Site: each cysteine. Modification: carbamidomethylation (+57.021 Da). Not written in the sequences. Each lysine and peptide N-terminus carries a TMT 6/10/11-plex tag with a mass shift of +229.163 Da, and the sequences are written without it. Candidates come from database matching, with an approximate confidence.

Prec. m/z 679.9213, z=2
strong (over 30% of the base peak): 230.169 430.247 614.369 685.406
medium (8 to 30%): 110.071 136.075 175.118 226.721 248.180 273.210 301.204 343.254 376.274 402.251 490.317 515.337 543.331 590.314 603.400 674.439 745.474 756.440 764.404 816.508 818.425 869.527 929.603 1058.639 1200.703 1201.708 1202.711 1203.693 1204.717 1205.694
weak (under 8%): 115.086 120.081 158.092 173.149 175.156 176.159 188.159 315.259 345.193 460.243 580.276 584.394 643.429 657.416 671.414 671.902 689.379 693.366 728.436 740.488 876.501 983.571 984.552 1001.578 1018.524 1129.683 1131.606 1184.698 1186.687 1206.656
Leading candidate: AEIAAALNK - 99%
PTMs: only the fixed ones; Monoisotopic mass: 1357.8335 Da; Precursor error: -4.0 ppm; Explained intensity: 56%; Backbone bonds with an ion: 8 of 8; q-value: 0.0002; Precursor neutral mass: 1357.828 Da; Order not shown by the fragments: none
Interpreted peaks: 230.17 (intact tag); 430.25 (b2); 614.37 (b4); 685.41 (b5); 756.44 (b6); 376.27 (y1); 543.33 (b3); 816.51 (y6); 490.32 (y2); 745.47 (y5); 674.44 (y4); 603.40 (y3); 301.20 (b1); 869.53 (b7); 273.21 (a1); 402.25 (a2); 929.60 (y7); 1058.64 (y8); 515.34 (a3); 671.41 (parent-NH3 2+); 983.57 (b8); 657.42 (y4-NH3); 728.44 (y5-NH3)
Another precursor seems to contribute: CTVVEPSDGVALANYGR, charge 3, m/z 679.68; its peaks: 175.12 (y1); 580.28 (y5); 590.31 (b3); 689.38 (b4); 693.37 (y6); 764.40 (y7); 818.43 (b5)

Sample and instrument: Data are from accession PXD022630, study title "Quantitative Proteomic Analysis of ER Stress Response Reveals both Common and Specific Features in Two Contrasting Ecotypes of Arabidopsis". Organism of origin: Arabidopsis thaliana. Recorded for this sample: material: whole seedlings. The digest was prepared with trypsin. Spectra were acquired by HCD fragmentation; the instrument was Q Exactive.